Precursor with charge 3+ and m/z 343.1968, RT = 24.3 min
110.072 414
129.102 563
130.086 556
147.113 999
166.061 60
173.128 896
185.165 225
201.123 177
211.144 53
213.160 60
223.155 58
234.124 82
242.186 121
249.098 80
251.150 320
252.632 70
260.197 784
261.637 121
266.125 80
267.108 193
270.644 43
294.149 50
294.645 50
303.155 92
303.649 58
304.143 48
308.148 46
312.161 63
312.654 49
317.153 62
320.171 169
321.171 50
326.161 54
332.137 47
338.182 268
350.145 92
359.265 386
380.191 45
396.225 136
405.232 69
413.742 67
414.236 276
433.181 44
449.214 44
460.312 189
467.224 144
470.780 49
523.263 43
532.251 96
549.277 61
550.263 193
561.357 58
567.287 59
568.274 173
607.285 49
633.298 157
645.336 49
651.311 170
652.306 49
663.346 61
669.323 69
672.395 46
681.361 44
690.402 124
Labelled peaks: y1 at 147.113; a2 at 173.128; y2 at 260.197; y1-H2O at 129.102; y1-NH3 at 130.086; imm H at 110.072; y3 at 359.265; internal LH at 251.150; y7++ at 414.236; b3 at 338.182; internal VI-CO at 185.165; internal HQ(deam) at 267.108; b5-H2O at 550.263; y4 at 460.312; b2 at 201.123; b5 at 568.274; b6-H2O at 651.311; b3-H2O at 320.171; b4 at 467.224; y6 at 690.402; y2-H2O at 242.186; b6 at 669.323; y7-H2O++ at 405.232; internal VI at 213.160; y5 at 561.357; internal LH-CO at 223.155; b6-H2O++ at 326.161; y8++ at 470.780; y6-H2O at 672.395; internal LHQ(deam) at 380.191; b4-H2O at 449.214
Possible peptides:
1) SLHQ(deam)TTVIK | near certain
Modified residues: deamidation on Q4
Chemical formula: C45H78N12O15
Precursor mass error: -2.3 ppm
Intensity explained: 78%
Protein: H2.0-like homeobox protein (HLX, Q14774)
Taxon: Homo sapiens
Precursor neutral mass: 1026.569 Da
Stretches of unproven order: none

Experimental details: Sample origin: Homo sapiens. The protein sample was treated with trypsin for digestion. Which fragmentation method? HCD.